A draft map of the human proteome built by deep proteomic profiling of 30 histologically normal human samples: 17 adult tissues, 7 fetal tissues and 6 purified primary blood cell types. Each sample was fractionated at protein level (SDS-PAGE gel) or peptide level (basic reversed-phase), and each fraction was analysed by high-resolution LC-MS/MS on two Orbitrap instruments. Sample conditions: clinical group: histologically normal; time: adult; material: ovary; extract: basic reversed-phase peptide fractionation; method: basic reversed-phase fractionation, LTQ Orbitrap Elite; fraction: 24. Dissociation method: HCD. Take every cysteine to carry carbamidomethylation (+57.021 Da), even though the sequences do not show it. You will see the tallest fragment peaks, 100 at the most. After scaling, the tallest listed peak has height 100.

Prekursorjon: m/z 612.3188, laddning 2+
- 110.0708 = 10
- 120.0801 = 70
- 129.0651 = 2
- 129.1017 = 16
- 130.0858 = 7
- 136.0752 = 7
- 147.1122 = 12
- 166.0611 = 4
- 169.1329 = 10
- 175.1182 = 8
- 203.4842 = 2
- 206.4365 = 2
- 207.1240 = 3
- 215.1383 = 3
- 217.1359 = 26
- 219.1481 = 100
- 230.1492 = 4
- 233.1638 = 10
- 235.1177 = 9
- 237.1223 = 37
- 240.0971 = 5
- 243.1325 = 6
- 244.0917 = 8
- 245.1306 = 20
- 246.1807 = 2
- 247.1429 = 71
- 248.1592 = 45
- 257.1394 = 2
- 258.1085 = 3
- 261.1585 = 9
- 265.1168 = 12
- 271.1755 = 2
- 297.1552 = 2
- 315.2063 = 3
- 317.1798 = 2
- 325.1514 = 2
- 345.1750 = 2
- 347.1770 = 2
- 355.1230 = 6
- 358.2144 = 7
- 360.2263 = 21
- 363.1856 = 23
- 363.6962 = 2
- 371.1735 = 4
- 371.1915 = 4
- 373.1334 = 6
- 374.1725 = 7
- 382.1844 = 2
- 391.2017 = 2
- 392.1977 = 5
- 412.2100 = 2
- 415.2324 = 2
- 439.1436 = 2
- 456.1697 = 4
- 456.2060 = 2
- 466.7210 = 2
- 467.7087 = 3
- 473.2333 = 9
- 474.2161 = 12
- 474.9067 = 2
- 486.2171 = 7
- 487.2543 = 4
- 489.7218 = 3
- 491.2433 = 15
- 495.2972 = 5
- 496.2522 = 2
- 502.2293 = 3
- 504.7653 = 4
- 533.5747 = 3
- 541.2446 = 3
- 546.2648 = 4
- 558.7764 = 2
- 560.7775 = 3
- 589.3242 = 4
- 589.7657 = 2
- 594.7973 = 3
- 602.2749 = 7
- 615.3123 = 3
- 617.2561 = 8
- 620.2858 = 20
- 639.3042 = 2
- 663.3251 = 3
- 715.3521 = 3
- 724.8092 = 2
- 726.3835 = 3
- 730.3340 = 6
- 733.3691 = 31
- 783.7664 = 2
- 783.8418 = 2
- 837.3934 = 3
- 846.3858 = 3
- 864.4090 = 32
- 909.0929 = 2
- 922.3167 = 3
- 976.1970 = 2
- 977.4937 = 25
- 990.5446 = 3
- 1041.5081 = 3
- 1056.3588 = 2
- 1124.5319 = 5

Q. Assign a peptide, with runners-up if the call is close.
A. {"VFLMIEQN[Deamidated]TK": 0.99}

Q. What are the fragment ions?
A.
- 147.1122: y1
- 248.1592: y2
- 363.1856: y3
- 491.2433: y4
- 620.2858: y5
- 733.3691: y6
- 864.4090: y7
- 977.4937: y8
- 247.1429: b2
- 360.2263: b3
- 129.1017: y1-H2O
- 130.0858: y1-NH3
- 230.1492: y2-H2O
- 345.1750: y3-H2O
- 473.2333: y4-H2O
- 474.2161: y4-NH3
- 602.2749: y5-H2O
- 715.3521: y6-H2O
- 219.1481: a2
- 215.1383: IE-CO internal
- 217.1359: LM-CO internal
- 233.1638: FL-CO internal
- 240.0971: EQ-H2O internal
- 243.1325: IE internal
- 244.0917: QN[Deamidated] internal
- 245.1306: LM internal
- 258.1085: EQ internal
- 261.1585: FL internal
- 355.1230: EQN[Deamidated]-H2O internal
- 358.2144: LMI internal
- 371.1915: IEQ internal
- 373.1334: EQN[Deamidated] internal
- 374.1725: MIE internal
- 392.1977: FLM internal
- 486.2171: IEQN[Deamidated] internal
- 487.2543: LMIE internal
- 502.2293: MIEQ internal
- 120.0801: F immonium

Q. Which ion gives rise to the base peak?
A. That's a2 at m/z 219.1481, in other words the first 2 residues (VF), charge 1+, minus CO.

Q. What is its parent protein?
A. Alpha-1-antitrypsin (SERPINA1, P01009), residues 395 to 404.

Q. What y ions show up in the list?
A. y1, y2, y3, y4, y5, y6, y7 and y8.

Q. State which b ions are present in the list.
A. b2 and b3.